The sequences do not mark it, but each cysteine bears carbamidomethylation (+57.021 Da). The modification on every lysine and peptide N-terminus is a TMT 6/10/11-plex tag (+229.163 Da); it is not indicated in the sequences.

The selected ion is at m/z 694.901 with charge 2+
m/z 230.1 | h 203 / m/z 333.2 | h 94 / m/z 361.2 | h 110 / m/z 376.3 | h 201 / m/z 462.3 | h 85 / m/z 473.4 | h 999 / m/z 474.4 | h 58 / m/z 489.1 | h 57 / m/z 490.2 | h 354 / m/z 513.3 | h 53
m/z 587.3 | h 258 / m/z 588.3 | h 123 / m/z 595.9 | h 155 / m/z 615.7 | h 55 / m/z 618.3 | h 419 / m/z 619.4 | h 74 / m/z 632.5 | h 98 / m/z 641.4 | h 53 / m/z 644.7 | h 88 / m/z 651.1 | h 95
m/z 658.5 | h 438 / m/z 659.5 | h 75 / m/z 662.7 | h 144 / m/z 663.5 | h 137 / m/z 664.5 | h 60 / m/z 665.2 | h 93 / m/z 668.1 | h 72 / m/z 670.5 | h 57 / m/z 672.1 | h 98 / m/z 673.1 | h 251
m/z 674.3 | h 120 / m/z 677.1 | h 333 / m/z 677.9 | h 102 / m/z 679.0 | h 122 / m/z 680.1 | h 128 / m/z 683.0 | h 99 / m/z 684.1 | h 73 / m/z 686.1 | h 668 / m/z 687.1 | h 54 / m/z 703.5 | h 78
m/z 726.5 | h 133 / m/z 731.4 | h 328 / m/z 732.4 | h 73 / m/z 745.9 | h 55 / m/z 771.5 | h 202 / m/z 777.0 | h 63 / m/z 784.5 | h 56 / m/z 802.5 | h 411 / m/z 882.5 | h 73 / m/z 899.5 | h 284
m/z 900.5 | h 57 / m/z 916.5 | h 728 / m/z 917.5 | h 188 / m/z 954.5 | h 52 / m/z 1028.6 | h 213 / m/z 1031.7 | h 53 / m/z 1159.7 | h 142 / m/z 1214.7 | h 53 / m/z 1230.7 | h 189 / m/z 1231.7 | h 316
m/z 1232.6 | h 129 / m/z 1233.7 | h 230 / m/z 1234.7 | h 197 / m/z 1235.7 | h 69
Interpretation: MEQLANPK
Estimated confidence: confident
Modified residues: only the fixed ones | Chemical formula: C55[13C]8H107N13[15N]2O17S | Cleavages seen: 7 of 7 | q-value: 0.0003 | Source protein: Sodium- and chloride-dependent transporter XTRP3A (Slc6a20a, Q8VDB9) | Protein positions: 232-239 | Precursor neutral mass: 1387.787 Da | Stretches of unproven order: none
Annotation:
| m/z | ion |
|---|---|
| 333.2 | a1 |
| 361.2 | b1 |
| 376.3 | y1 |
| 462.3 | a2 |
| 473.4 | y2 |
| 474.4 | y2 isotope |
| 490.2 | b2 |
| 587.3 | y3 |
| 588.3 | y3 isotope |
| 618.3 | b3 |
| 619.4 | b3 isotope |
| 641.4 | y4-NH3 |
| 658.5 | y4 |
| 659.5 | y4 isotope |
| 686.1 | p-H2O++ |
| 731.4 | b4 |
| 732.4 | b4 isotope |
| 771.5 | y5 |
| 784.5 | b5-H2O |
| 802.5 | b5 |
| 882.5 | y6-NH3 |
| 899.5 | y6 or b6-NH3 |
| 916.5 | b6 |
| 917.5 | b6 isotope |
| 1028.6 | y7 |

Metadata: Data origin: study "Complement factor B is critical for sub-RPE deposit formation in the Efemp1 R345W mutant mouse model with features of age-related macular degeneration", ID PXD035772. The sample originates from Mus musculus. The digesting enzyme was trypsin. The peptide ions were fragmented by CID; the mass spectrometer was Orbitrap Fusion Lumos. The fragment scans are low resolution (about ±0.5 m/z).